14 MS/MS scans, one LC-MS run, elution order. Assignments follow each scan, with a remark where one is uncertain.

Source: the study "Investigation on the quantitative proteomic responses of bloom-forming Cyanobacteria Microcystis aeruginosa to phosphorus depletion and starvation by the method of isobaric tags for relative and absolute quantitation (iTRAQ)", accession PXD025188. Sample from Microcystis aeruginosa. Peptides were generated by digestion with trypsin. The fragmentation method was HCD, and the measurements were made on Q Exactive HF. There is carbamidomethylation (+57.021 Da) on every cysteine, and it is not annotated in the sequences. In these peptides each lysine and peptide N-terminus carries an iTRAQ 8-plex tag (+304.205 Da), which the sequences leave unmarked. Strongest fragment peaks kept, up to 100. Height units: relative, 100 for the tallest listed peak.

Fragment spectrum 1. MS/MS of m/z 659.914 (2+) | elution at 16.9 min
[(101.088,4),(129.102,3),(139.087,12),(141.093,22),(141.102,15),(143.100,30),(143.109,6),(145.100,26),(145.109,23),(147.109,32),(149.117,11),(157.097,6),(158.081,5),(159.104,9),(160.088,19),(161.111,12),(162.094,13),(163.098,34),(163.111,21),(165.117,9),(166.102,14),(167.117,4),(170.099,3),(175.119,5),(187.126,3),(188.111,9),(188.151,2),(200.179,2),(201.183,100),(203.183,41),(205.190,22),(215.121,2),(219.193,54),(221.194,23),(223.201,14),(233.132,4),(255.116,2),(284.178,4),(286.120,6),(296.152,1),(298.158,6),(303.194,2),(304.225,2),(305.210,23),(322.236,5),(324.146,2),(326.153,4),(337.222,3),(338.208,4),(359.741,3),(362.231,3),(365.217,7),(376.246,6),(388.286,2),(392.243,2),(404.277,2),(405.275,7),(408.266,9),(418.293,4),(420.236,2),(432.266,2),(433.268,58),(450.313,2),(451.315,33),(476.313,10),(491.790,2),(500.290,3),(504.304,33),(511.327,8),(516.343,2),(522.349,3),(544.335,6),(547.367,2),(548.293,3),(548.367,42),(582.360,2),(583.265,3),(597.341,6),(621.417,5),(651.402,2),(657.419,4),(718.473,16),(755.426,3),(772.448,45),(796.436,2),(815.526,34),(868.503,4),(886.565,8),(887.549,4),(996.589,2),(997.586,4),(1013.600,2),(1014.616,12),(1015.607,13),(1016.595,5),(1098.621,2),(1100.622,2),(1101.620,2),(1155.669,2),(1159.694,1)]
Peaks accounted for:
y1 451.32
y3 621.42
y4 718.47
y4(2+) 359.74
y5 815.53
y5(2+) 408.27
y6 886.57
b1 433.27
b2 504.30
b5 755.43
b6 868.50
y2-NH3 547.37
a1 405.28
a2 476.31
prec-NH3(2+) 651.40
PPGL internal 365.22
intact tag 305.21
Putative peptide: QAPPGLK
Estimated probability: 0.85
Competing matches: something unlisted (prob. 0.15)
Molecular formula: C46[13C]14H103N15[15N]2O15
Calculated mass: 1317.8230 Da
Protein: Glutamine-dependent NAD(+) synthetase (nadE, B0JMM9)
Protein positions: 527-533
Neutral mass: 1317.813 Da
Residues the ladder does not order: none

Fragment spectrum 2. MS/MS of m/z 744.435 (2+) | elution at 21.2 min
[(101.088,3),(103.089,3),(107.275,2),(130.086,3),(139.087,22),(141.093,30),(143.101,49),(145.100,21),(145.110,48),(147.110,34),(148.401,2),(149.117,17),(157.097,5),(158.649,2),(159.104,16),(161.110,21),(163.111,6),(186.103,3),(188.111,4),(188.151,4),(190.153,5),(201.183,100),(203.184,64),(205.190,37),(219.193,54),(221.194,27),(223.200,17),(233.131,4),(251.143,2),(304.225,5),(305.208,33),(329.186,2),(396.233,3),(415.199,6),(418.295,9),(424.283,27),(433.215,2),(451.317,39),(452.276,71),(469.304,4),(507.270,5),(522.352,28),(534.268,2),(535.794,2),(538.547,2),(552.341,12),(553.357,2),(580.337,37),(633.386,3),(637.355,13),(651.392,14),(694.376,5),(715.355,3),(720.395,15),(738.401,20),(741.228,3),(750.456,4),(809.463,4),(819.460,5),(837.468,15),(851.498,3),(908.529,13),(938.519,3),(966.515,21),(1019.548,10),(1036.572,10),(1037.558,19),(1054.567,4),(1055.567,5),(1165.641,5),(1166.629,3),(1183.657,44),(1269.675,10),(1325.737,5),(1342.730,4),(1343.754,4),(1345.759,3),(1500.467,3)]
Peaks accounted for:
y1 451.32
y2 522.35
y3 651.39
y4 750.46
y5 851.50
y6 908.53
y7 1036.57
b1 452.28
b2 580.34
b3 637.36
b4 738.40
b5 837.47
b6 966.52
b7 1037.56
y3-H2O 633.39
b4-H2O 720.40
b5-H2O 819.46
b7-H2O 1019.55
a1 424.28
a2 552.34
a6 938.52
intact tag 305.21
Putative peptide: FQGTVEAK
Estimated probability: 0.99
Molecular formula: C53[13C]14H110N16[15N]2O19
Calculated mass: 1486.8605 Da
Protein: Glyceraldehyde-3-phosphate dehydrogenase (MAE_34890, B0JMM6)
Protein positions: 55-62
Neutral mass: 1486.855 Da
Residues the ladder does not order: none

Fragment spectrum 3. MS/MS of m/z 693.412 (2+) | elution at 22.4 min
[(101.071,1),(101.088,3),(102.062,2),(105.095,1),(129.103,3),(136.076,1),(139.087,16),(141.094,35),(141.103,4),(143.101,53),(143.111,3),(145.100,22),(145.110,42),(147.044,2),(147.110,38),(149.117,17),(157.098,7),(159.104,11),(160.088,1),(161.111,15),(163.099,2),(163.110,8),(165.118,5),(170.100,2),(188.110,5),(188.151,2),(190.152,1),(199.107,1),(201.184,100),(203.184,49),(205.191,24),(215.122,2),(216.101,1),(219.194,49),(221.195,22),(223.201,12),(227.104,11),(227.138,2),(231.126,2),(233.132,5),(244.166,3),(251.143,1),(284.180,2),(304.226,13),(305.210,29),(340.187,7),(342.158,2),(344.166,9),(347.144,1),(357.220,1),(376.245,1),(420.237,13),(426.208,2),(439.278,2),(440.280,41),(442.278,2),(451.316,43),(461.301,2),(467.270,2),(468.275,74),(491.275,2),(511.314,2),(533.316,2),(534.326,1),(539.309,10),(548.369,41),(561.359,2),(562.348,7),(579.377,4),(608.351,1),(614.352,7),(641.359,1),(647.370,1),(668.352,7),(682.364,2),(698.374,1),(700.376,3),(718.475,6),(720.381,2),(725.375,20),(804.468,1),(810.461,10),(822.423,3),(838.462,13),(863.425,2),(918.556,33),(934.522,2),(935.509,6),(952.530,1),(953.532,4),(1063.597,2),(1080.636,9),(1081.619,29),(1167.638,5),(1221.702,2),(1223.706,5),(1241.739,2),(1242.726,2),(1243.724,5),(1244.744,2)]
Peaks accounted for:
y1 451.32
y2 548.37
y4 718.48
y6 918.56
b1 468.28
b2 539.31
b3 668.35
b4 725.38
b5 838.46
b6 935.51
a1 440.28
a2 511.31
a5 810.46
Imm-Y 136.08
intact tag 305.21
Putative peptide: YAEGLPK
Estimated probability: 0.75
Competing matches: something unlisted (prob. 0.25)
Neutral mass: 1384.809 Da

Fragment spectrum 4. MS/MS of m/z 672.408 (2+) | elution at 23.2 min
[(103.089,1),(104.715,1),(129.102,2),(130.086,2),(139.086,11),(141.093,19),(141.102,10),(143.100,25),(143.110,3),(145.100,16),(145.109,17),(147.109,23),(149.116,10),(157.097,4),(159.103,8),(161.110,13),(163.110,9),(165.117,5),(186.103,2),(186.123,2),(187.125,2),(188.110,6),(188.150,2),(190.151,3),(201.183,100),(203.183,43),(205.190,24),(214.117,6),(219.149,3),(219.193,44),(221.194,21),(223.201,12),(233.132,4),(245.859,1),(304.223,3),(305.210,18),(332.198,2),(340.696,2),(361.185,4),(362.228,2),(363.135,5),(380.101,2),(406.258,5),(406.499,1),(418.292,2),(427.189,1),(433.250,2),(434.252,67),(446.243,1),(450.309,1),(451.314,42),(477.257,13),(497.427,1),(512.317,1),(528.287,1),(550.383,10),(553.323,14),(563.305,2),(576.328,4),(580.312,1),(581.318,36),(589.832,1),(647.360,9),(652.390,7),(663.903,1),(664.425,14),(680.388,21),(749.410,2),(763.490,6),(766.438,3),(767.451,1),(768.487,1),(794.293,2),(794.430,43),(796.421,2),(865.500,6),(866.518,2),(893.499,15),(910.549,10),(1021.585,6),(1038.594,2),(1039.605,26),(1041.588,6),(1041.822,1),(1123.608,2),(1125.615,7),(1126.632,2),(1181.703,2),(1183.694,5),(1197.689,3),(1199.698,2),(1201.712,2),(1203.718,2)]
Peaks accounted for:
y1 451.31
y2 550.38
y4 768.49
b1 362.23
b2 477.26
b3 576.33
b4 647.36
b5 794.43
b6 893.50
a5 766.44
a6 865.50
intact tag 305.21
Putative peptide: GDVAFVK
Estimated probability: 0.60
Competing matches: something unlisted (prob. 0.40)
Neutral mass: 1342.801 Da

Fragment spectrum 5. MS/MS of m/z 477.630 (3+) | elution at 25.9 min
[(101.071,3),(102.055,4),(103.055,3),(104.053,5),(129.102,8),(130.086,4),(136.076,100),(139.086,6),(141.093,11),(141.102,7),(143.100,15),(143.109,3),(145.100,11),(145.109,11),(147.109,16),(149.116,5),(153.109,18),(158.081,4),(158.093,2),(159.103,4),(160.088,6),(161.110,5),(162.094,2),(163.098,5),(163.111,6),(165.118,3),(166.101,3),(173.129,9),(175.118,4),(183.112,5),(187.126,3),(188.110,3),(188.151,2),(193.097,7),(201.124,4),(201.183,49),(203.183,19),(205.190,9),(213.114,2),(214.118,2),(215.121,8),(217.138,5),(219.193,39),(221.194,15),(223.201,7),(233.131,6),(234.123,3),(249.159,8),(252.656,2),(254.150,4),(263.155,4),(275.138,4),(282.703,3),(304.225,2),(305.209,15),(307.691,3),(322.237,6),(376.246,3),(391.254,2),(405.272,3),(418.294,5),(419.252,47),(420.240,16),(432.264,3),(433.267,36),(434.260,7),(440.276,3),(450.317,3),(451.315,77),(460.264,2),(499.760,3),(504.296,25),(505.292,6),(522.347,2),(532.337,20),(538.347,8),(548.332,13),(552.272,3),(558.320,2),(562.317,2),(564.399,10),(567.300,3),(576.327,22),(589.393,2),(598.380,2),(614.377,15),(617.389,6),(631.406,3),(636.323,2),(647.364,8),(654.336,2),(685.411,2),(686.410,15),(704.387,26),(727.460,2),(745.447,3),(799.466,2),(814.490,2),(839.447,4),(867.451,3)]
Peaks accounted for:
y1 451.32
y2 614.38
y2(2+) 307.69
y3 727.46
y4 814.49
b1 433.27
b3 617.39
b4-H2O 686.41
a1 405.27
a3 589.39
Imm-Q 101.07
Imm-Y 136.08
intact tag 305.21
Putative peptide: QALSLYK
Estimated probability: 0.75
Competing matches: something unlisted (prob. 0.25)
Neutral mass: 1429.868 Da

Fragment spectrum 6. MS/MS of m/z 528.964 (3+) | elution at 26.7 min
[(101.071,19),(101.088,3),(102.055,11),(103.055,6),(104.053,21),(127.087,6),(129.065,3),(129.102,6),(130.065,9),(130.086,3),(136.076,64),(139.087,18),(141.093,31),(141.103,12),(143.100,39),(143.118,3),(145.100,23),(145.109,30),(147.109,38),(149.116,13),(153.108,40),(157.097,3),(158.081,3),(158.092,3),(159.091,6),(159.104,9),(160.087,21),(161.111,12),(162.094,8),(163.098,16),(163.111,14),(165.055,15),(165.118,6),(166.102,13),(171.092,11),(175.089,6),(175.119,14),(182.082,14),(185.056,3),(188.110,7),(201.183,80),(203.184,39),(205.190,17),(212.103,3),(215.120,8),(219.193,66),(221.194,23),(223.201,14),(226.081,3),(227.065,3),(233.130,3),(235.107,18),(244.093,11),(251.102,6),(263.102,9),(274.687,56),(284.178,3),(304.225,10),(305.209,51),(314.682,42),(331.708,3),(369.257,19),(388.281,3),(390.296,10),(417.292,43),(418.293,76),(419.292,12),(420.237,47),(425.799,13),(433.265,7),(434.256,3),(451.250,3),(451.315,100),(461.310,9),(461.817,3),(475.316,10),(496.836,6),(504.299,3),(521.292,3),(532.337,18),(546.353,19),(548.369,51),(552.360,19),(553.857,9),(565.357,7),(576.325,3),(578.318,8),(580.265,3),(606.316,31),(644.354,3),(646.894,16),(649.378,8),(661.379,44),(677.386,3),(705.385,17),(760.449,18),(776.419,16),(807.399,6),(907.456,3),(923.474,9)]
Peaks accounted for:
y1 451.32
y2 548.37
y2(2+) 274.69
y3(2+) 331.71
b1 418.29
b2 546.35
b3 661.38
b5 923.47
b3-NH3 644.35
a1 390.30
Imm-Q 101.07
intact tag 305.21
Putative peptide: LQDFDNPK
Estimated probability: 0.70
Competing matches: something unlisted (prob. 0.30)
Neutral mass: 1583.870 Da

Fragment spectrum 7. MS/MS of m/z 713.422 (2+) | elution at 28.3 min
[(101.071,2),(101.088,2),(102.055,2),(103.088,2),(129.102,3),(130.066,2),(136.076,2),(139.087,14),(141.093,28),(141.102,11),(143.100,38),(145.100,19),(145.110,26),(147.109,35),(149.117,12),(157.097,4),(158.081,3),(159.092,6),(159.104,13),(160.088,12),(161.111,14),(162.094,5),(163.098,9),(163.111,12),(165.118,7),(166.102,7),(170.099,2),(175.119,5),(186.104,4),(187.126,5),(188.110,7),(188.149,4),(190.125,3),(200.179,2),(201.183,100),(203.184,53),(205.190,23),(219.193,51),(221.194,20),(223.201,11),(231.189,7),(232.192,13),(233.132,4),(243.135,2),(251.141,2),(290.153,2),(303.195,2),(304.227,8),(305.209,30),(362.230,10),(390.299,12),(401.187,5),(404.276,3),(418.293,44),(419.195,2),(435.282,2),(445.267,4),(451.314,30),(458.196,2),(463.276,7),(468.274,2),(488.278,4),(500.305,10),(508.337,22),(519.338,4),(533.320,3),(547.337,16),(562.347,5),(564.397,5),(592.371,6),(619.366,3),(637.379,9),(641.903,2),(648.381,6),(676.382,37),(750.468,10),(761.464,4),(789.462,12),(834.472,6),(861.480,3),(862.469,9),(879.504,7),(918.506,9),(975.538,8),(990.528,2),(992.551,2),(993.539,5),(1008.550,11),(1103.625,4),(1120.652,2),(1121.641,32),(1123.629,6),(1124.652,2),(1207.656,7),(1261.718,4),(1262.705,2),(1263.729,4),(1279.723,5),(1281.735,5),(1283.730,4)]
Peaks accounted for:
y1 451.31
y2 508.34
y3 637.38
y4 750.47
y5 879.50
y6 1008.55
b1 418.29
b2 547.34
b3 676.38
b4 789.46
b5 918.51
b6 975.54
y3-H2O 619.37
y5-NH3 862.47
y6-H2O 990.53
a1 390.30
a2 519.34
a3 648.38
a4 761.46
Imm-E 102.06
intact tag 305.21
Putative peptide: IEELEGK
Estimated probability: 0.90
Molecular formula: C49[13C]14H108N14[15N]2O20
Calculated mass: 1424.8336 Da
Protein: Gas vesicle protein (gvpW, B0JPL8)
Protein positions: 107-113
Neutral mass: 1424.829 Da
Residues the ladder does not order: none

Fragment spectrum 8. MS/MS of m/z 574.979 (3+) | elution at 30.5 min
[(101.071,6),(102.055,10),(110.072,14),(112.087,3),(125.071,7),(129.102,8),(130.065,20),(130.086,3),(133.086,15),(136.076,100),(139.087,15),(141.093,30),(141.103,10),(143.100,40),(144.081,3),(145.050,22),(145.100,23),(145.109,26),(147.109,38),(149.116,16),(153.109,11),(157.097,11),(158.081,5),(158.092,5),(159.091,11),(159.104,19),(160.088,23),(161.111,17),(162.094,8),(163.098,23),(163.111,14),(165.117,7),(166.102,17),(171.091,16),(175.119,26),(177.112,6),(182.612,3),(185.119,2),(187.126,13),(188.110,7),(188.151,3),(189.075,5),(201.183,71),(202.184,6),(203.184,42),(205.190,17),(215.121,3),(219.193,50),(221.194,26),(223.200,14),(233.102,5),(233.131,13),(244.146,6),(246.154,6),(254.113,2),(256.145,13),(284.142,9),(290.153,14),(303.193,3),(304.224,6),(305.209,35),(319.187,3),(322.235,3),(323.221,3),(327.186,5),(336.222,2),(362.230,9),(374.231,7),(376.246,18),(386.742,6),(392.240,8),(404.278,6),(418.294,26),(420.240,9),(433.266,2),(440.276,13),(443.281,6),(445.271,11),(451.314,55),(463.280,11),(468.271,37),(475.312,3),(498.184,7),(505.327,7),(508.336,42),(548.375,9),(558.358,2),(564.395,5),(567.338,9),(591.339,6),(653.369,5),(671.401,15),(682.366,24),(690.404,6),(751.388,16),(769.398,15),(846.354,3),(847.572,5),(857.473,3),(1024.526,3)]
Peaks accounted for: -
Putative peptide: no reliable match
Neutral mass: 1721.915 Da

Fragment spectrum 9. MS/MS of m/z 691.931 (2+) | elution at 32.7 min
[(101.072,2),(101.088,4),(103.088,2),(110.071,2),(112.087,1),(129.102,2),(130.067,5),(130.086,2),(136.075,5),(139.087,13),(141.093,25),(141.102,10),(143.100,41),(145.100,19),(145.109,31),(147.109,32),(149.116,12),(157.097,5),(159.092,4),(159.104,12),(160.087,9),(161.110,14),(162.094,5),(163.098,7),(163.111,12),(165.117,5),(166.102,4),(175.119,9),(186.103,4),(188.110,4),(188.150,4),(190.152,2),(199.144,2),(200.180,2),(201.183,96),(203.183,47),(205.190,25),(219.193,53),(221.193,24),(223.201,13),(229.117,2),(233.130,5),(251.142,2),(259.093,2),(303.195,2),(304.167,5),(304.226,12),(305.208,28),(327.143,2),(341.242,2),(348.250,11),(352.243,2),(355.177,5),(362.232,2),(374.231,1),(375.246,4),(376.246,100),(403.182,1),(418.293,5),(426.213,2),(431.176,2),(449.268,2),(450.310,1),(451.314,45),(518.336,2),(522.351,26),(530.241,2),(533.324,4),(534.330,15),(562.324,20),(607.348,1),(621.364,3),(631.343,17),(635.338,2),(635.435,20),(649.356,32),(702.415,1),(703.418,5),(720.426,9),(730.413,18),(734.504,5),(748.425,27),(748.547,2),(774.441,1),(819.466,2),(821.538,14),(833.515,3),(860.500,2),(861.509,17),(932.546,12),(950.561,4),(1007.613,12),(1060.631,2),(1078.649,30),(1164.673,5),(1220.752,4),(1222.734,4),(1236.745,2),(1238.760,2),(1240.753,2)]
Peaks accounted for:
y1 451.31
y2 522.35
y3 635.44
y4 734.50
y5 821.54
y6 1007.61
b1 376.25
b2 562.32
b3 649.36
b4 748.43
b5 861.51
b6 932.55
b3-H2O 631.34
b4-H2O 730.41
a1 348.25
a2 534.33
a3 621.36
a4 720.43
a5 833.52
Imm-W 159.09
Putative peptide: AWSVLAK
Estimated probability: 0.90
Molecular formula: C51[13C]14H107N15[15N]2O15
Calculated mass: 1381.8543 Da
Protein: DUF3352 domain-containing protein (MAE_15980, B0JV86)
Protein positions: 62-68
Neutral mass: 1381.847 Da
Residues the ladder does not order: none

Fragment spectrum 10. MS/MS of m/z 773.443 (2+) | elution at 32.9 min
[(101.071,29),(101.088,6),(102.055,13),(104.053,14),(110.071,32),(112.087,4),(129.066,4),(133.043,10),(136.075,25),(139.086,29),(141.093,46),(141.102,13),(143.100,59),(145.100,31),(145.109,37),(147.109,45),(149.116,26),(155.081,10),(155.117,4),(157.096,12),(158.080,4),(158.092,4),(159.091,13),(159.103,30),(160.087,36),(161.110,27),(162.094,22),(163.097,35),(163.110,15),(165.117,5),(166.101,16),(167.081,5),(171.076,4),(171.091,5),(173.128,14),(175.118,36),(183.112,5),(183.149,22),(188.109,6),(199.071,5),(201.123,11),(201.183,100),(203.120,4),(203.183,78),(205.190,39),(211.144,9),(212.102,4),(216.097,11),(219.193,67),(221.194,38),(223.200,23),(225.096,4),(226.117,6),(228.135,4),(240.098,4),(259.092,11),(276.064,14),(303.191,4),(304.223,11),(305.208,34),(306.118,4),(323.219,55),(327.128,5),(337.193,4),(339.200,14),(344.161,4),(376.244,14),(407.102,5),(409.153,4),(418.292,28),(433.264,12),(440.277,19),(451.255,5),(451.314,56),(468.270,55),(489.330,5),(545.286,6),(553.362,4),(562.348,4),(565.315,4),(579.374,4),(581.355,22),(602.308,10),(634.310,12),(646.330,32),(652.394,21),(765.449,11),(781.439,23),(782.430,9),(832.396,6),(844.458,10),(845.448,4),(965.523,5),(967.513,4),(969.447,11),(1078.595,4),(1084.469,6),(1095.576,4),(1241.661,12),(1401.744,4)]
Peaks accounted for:
y1 451.31
y2 579.37
y3 765.45
y5 965.52
y6 1078.60
b1 468.27
b2 581.36
b3 652.39
b4 781.44
b5 967.51
b6 1095.58
y2-NH3 562.35
a1 440.28
a2 553.36
Imm-Q 101.07
Imm-E 102.06
Imm-Y 136.08
Imm-W 159.09
intact tag 305.21
Putative peptide: YLAEWQK
Estimated probability: 0.75
Competing matches: something unlisted (prob. 0.25)
Neutral mass: 1544.871 Da

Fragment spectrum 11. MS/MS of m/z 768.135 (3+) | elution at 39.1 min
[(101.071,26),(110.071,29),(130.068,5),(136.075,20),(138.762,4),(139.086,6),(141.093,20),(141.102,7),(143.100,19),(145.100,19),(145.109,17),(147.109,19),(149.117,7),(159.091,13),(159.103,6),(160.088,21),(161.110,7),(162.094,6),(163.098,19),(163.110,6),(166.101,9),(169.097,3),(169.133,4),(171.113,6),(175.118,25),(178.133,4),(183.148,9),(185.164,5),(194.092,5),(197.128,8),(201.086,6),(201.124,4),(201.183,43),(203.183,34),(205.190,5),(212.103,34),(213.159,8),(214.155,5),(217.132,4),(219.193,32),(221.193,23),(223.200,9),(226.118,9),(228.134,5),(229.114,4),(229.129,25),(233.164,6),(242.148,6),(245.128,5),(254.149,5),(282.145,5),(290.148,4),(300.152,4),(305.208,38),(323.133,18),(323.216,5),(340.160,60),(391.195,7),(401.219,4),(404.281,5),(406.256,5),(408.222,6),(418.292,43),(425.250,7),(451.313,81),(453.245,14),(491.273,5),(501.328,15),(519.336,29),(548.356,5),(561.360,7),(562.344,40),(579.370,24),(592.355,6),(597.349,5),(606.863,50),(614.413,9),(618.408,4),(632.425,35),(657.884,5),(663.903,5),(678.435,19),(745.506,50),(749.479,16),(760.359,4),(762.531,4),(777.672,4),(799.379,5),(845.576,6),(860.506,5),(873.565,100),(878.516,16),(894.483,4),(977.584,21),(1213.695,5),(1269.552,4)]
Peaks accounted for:
y1 451.31
y2 579.37
y3 678.44
y4 749.48
y5 878.52
y6 977.58
b1 418.29
b2 519.34
b3 632.43
b4 745.51
b5 873.57
y2-H2O 561.36
y2-NH3 562.34
y5-H2O 860.51
y9-H2O(2+) 657.88
b2-H2O 501.33
b3-H2O 614.41
VEA internal 300.15
QPN internal 340.16
IQPN internal 453.25
Imm-Q 101.07
intact tag 305.21
Putative peptide: LTIIQPNQIVEAVQK
Estimated probability: 0.99
Molecular formula: C90[13C]14H180N26[15N]2O29
Calculated mass: 2301.3881 Da
Protein: Pyruvate dehydrogenase E1 component beta subunit (acoB, B0JP73)
Protein positions: 307-321
Neutral mass: 2301.383 Da
Residues the ladder does not order: P6-I9

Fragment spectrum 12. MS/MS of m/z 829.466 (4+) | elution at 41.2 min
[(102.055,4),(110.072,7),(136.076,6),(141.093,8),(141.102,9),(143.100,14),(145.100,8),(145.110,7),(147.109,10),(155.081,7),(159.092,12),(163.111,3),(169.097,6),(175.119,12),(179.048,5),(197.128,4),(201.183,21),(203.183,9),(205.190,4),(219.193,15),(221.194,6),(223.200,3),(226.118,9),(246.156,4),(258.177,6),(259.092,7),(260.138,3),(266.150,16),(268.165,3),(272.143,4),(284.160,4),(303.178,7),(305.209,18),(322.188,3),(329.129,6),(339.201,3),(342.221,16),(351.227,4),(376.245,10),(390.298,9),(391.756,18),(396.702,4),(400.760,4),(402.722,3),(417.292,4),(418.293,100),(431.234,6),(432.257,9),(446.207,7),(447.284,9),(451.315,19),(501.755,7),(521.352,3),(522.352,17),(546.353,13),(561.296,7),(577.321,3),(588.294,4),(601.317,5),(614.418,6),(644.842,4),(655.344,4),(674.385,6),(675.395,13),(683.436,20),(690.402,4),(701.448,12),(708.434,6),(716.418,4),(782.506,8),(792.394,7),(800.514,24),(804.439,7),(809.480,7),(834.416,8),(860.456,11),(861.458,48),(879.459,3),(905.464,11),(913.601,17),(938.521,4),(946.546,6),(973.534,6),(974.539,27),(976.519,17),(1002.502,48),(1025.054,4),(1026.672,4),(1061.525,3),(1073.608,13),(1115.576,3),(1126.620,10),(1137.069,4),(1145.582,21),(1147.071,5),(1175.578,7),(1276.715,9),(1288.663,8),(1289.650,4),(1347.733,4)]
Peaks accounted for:
y1 175.12
y2 246.16
y4 432.26
y5 561.30
y6 674.39
y7 834.42
y8 905.46
y9 1002.50
y9(2+) 501.76
y10 1115.58
b1 418.29
b3 614.42
b4 701.45
b5 800.51
b6 913.60
b7 1026.67
y5-H2O(2+) 272.14
b4-H2O 683.44
b5-H2O 782.51
a1 390.30
PVS-H2O internal 266.15
PVS internal 284.16
PAC internal 329.13
Imm-E 102.06
Putative peptide: IPVSVLIPAKNEESNLPACLESVAR
Estimated probability: 0.99
Molecular formula: C132[13C]14H248N38[15N]2O44S
Calculated mass: 3313.8529 Da
Protein: Probable glycosyl transferase (MAE_41830, B0JS47)
Protein positions: 8-32
Neutral mass: 3313.835 Da
Residues the ladder does not order: P2-V3, P8-N15, S22-V23

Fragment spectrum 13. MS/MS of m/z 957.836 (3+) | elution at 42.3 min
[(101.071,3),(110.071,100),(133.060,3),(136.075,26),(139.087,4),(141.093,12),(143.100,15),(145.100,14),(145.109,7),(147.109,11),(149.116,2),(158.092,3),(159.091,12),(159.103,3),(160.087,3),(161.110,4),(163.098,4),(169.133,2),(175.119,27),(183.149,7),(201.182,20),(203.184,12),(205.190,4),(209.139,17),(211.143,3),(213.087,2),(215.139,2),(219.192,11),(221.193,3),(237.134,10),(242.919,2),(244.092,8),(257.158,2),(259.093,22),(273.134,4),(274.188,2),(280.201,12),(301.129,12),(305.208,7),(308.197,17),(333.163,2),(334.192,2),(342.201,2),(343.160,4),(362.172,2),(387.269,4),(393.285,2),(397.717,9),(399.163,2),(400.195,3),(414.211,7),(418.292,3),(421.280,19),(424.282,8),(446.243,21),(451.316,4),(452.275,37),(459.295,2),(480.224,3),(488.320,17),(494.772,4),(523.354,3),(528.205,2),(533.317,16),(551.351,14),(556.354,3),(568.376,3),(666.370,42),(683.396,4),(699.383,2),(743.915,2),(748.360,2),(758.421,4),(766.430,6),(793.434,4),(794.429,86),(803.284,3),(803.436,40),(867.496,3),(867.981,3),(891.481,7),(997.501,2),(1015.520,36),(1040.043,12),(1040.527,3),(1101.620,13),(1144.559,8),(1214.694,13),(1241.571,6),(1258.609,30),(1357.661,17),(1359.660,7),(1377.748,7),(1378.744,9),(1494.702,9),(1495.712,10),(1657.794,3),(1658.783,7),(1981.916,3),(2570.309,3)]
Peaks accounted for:
y1 175.12
y2 274.19
y3 387.27
y4 488.32
y6 803.44
y8 1015.52
y9 1144.56
y10 1258.61
y11 1357.66
y12 1494.70
y13 1657.79
b1 452.28
b2 551.35
b3 666.37
b4 794.43
b5 891.48
b7 1101.62
b8 1214.69
b9 1377.75
y1-NH3 158.09
y2-NH3 257.16
y8-H2O 997.50
y10-NH3 1241.57
a1 424.28
a2 523.35
PI-CO internal 183.15
HV-CO internal 209.14
PI internal 211.14
PD internal 213.09
TL internal 215.14
HV internal 237.13
DQ internal 244.09
YH-CO internal 273.13
YH internal 301.13
PPI internal 308.20
VDQ internal 343.16
PDW internal 399.16
YHV internal 400.20
LYH internal 414.21
PPIL internal 421.28
EPDW internal 528.21
Imm-Q 101.07
Imm-H 110.07
Imm-Y 136.08
Imm-W 159.09
intact tag 305.21
b9 M+1 1378.74
y12 M+1 1495.71
Putative peptide: FVDQPPILYHVNEPDWETLVR
Estimated probability: 0.99
Molecular formula: C127[13C]7H199N32[15N]O37
Calculated mass: 2870.4910 Da
Protein: DUF2252 domain-containing protein (MAE_02200, B0JM25)
Protein positions: 242-262
Neutral mass: 2870.486 Da
Residues the ladder does not order: P6-I7, P14-D15, W16-E17

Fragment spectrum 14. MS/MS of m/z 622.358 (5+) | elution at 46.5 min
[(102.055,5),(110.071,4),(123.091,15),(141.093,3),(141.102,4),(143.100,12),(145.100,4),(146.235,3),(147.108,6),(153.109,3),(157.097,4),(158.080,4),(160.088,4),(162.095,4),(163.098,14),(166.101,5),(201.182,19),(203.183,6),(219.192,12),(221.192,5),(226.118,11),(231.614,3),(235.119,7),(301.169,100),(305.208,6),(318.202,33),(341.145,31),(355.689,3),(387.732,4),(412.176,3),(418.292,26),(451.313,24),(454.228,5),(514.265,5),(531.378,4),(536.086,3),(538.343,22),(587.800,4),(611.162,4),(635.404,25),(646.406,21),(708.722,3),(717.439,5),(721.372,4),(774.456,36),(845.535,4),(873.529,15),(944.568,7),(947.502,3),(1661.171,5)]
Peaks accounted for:
y1 451.31
y2 538.34
y3 635.40
y3(2+) 318.20
b1 418.29
b2 531.38
b3 646.41
b4 717.44
b5 774.46
b6 873.53
b7 944.57
a6 845.54
PQD internal 341.15
APQD internal 412.18
PQDI internal 454.23
Imm-E 102.06
Imm-H 110.07
intact tag 305.21
Putative peptide: LLDAGVAPQDIPLPHEFILEPSK
Estimated probability: 0.90
Molecular formula: C130[13C]14H231N33[15N]2O40
Calculated mass: 3106.7528 Da
Protein: Photosystem I P700 chlorophyll a apoprotein A1 (psaA, B0JUY0)
Protein positions: 224-246
Neutral mass: 3106.754 Da
Residues the ladder does not order: P8-E20